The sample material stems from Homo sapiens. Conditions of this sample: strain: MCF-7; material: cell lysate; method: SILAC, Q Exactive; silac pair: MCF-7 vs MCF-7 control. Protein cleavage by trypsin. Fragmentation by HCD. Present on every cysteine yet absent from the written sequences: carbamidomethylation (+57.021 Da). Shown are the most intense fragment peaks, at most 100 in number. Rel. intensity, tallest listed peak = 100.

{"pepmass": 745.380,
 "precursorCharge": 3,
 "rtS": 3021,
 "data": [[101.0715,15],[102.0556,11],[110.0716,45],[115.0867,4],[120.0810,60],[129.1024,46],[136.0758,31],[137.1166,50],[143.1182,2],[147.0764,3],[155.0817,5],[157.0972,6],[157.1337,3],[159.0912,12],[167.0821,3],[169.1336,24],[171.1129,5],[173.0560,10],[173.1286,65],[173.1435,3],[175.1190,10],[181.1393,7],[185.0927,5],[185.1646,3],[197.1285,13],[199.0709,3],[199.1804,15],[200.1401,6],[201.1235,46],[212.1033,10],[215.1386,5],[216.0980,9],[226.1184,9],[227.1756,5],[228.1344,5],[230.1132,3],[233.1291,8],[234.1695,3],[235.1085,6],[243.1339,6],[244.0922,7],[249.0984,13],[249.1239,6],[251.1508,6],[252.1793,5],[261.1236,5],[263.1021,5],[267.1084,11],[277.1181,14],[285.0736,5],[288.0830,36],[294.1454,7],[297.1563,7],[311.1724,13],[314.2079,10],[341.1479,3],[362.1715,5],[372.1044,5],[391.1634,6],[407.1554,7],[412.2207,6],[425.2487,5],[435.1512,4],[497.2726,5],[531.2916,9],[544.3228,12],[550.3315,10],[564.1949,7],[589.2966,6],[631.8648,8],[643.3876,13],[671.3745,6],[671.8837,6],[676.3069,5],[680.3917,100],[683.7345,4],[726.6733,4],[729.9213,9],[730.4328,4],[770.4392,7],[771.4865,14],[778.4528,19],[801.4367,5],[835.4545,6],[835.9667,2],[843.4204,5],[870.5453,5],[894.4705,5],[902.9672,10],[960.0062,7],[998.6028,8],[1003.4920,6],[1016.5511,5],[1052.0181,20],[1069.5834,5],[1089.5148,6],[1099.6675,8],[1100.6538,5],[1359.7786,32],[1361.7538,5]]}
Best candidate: DGDFEN[Deamidated]PVPYTGAVKVGAIQR
Estimated probability: 70%
Alternatives: DGDFENPVPYTGAVKVGAIQR via the M+1 peak - 30%
A deamidated peptide is hard to tell from a heavier isotope of the unmodified one.
Species: Homo sapiens
Labelled peaks, taking the likeliest candidate: {"immonium Q": 101.07, "immonium E": 102.06, "immonium F": 120.08, "immonium Y": 136.08, "b2": 173.06, "y1": 175.12, "int TGA-H2O": 212.10, "int GAV": 228.13, "int TGA": 230.11, "b3": 288.08, "int PYT": 362.17, "a4": 407.16, "b4": 435.15, "y5": 544.32, "y11++": 550.33, "b5": 564.19, "int PYTGAV": 589.30, "y12++": 631.86, "y6": 643.39, "y13-NH3++": 671.88, "y13++": 680.39, "y14++": 729.92, "y7": 771.49, "y15++": 778.45, "y16++": 835.97, "y8": 870.55, "y10": 998.60, "y11": 1099.67, "y13": 1359.78}